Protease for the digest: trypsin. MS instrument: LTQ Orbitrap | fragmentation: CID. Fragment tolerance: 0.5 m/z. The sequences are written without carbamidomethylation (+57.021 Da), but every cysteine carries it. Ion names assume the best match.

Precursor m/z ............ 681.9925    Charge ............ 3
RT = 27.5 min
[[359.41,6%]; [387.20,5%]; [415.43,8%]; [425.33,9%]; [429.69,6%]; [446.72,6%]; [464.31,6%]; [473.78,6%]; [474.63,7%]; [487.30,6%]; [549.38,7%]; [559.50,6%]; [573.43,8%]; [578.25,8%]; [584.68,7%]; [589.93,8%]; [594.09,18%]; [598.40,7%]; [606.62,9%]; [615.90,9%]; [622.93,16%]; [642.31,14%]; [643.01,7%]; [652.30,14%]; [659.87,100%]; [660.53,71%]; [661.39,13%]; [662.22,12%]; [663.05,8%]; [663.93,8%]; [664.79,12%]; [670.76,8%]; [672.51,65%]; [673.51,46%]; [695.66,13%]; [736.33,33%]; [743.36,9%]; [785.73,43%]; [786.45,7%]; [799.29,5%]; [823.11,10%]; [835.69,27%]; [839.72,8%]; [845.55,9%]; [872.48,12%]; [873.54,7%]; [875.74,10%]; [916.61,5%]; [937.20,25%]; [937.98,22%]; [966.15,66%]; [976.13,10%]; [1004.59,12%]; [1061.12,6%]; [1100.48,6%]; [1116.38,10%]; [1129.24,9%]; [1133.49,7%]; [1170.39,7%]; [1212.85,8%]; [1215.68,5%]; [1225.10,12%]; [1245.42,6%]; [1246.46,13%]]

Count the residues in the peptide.
18 residues.

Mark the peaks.
743.36  y6+
872.48  y7+ +E
1116.38  y9+ +DE
1245.42  y10+ +E
736.33  y12++ +II
785.73  y13++ +V
835.69  y14++ +V
606.62  y15+++ +M[+15.9949]
966.15  y17++ +GG
573.43  b6+
799.29  b8+ +II
670.76  y11-H2O++
642.31  b12-H2O++
873.54  y7+ M+1

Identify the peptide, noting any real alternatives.
LGGM[+15.9949]VVIIEDEENESHEK - 0.99